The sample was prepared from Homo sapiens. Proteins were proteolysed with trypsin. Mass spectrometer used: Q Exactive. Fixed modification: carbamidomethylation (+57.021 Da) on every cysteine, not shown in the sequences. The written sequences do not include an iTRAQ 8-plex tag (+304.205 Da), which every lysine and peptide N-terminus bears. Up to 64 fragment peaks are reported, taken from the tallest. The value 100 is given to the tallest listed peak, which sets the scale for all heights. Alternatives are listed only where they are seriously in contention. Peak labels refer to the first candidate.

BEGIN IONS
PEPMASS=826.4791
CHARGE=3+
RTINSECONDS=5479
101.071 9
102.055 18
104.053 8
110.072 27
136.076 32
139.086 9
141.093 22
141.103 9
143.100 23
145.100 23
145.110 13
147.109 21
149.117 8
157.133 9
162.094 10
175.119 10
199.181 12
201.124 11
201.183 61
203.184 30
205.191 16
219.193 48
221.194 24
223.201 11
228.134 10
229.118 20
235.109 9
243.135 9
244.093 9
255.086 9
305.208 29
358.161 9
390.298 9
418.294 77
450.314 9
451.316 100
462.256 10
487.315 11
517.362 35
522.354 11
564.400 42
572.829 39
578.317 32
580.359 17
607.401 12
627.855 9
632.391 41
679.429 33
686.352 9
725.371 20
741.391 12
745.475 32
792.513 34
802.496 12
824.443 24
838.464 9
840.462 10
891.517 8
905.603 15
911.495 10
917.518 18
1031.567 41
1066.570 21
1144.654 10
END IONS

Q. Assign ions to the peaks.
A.
mz,ion
451.316,y1 +K
564.400,y2 +I
679.429,y3 +D
792.513,y4 +L
905.603,y5 +I
838.464,y12^2
418.294,b1 +I
517.362,b2 +V
632.391,b3 +D
745.475,b4 +L
802.496,b5 +G
917.518,b6 +D
1031.567,b7 +N
1144.654,b8 +L
390.298,a1
358.161,int LED
102.055,imm. E

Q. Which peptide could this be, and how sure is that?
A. IVDLGDNLEDALILDIK - secure